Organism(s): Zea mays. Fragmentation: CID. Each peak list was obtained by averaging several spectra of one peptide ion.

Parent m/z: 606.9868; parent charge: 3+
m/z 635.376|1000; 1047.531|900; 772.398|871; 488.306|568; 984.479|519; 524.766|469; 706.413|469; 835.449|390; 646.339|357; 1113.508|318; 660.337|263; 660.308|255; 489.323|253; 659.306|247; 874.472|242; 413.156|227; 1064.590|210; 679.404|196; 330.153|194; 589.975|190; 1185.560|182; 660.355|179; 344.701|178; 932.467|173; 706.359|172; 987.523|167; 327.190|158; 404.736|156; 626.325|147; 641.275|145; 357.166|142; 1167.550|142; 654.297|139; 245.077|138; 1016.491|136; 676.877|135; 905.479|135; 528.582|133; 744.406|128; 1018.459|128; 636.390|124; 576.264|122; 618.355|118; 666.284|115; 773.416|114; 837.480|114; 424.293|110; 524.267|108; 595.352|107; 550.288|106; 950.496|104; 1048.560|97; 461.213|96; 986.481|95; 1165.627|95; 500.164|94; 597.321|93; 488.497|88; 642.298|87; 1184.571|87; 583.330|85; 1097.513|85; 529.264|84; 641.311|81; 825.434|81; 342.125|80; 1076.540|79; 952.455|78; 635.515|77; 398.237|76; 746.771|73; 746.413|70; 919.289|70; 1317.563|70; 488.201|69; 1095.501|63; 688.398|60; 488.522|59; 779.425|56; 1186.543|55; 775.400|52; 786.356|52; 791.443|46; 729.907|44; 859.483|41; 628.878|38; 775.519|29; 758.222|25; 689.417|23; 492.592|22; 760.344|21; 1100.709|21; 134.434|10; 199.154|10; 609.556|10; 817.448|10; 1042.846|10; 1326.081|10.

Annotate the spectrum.
488.306 -> y4 | 635.376 -> y5 +F | 706.413 -> y6 +A | 835.449 -> y7 +E | 950.496 -> y8 +D | 1047.531 -> y9 +P | 524.267 -> y9++ | 646.339 -> y11++ +ML | 659.306 -> b6 | 772.398 -> b7 +L | 984.479 -> b9 +PD | 1113.508 -> b10 +E | 1184.571 -> b11 +A | 618.355 -> y5-NH3 | 688.398 -> y6-H2O | 344.701 -> y6-H2O++ | 817.448 -> y7-H2O | 932.467 -> y8-H2O | 641.311 -> b6-H2O | 1095.501 -> b10-H2O | 744.406 -> a7 | 245.077 -> int(DE) | 342.125 -> int(PDE) | 413.156 -> int(PDEA) | 636.390 -> y5 M+1

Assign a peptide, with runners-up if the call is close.
  FPVPSMLPDEAFTVIR, 0.99

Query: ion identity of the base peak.
m/z 635.376: y5, the last 5 residues (FTVIR), charge 1+.

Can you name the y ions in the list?
y4, y5, y6, y7, y8, y9 and y11.